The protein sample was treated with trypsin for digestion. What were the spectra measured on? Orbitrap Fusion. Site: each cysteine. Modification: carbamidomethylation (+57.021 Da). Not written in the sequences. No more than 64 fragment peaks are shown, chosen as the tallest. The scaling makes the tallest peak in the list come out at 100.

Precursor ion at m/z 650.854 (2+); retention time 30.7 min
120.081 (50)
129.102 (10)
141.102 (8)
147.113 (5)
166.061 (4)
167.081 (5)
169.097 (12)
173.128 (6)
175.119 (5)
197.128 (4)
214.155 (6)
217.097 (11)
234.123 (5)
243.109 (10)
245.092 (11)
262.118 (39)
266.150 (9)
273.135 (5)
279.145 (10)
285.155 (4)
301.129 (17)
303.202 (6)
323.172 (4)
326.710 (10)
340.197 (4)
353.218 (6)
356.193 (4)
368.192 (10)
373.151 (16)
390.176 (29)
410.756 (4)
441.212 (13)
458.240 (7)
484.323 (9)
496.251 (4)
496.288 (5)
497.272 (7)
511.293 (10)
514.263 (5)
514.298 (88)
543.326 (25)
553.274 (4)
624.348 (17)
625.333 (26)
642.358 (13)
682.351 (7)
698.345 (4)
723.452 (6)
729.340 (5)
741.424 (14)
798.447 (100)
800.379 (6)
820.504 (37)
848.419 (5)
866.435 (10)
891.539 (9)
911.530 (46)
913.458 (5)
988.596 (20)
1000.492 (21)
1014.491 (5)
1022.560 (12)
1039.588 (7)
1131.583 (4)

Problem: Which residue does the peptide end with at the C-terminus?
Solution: Lysine, symbol K.

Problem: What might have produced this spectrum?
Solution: FNQLGVQPNGVK - very high

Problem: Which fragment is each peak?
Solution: 120.081 (imm F); 129.102 (y1-H2O); 147.113 (y1); 234.123 (a2); 243.109 (internal-NQ); 245.092 (b2-NH3); 262.118 (b2); 285.155 (internal-GVQ); 303.202 (y3); 356.193 (internal-NQL); 368.192 (internal-PNGV); 373.151 (b3-NH3); 390.176 (b3); 497.272 (y5-NH3); 514.298 (y5); 625.333 (y6-NH3); 642.358 (y6); 741.424 (y7); 798.447 (y8); 911.530 (y9); 1022.560 (y10-NH3); 1039.588 (y10)

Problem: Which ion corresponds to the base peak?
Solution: The peak at m/z 798.447 is the ion y8, which here means the last 8 residues (GVQPNGVK), charge 1+.